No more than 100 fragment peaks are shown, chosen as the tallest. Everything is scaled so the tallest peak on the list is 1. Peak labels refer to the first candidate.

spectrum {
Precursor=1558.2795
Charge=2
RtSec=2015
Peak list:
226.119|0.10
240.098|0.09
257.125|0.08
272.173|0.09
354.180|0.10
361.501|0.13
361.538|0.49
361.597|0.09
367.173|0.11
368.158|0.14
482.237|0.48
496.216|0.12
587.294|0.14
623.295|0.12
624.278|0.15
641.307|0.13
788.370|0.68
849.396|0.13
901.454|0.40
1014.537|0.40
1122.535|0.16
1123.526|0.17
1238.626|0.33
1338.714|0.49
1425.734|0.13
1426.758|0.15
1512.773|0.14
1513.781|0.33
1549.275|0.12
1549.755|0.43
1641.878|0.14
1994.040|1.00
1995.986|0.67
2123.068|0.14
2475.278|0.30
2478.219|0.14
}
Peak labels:
| m/z | ion |
|---|---|
| 272.173 | y2 +PR |
| 587.294 | y5 +NNS |
| 788.370 | y7 +SN |
| 901.454 | y8 +I |
| 1014.537 | y9 +I |
| 1338.714 | y12 +PQV |
| 1425.734 | y13 +S |
| 1512.773 | y14 +S |
| 1994.040 | y18 |
| 2475.278 | y22 |
| 257.125 | b2 +QQ |
| 641.307 | b5 +QQQ |
| 1122.535 | b9 |
| 240.098 | b2-NH3 |
| 367.173 | b3-H2O |
| 368.158 | b3-NH3 |
| 496.216 | b4-NH3 |
| 623.295 | b5-H2O |
| 624.278 | b5-NH3 |
| 849.396 | b7-NH3 |
| 1549.275 | parent-H2O²⁺ |
| 1549.755 | parent-NH3²⁺ |
| 226.119 | internal QP |
| 354.180 | internal QQP |
| 482.237 | internal QQQP |
Rank 1: QQQQQPQQQPQQQSSPQVIISNNNSPR
How sure: good, 90%
Modifications: none | Calculated monoisotopic mass: 3114.5191 Da | Mass error: +8.1 ppm | Bond coverage: 11 of 26 | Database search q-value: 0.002 | Source protein: PH domain-containing protein DDB_G0275795 (DDB_G0275795, Q1ZXL0) | Position in protein: 433-459 | Precursor neutral mass: 3114.544 Da | Termini: one end was not made by the enzyme

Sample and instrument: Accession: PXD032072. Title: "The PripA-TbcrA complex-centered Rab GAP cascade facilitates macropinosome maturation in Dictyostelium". The biological material was derived from Dictyostelium discoideum. Proteolysis was carried out with trypsin. Instrument: Q Exactive (fragmentation by HCD).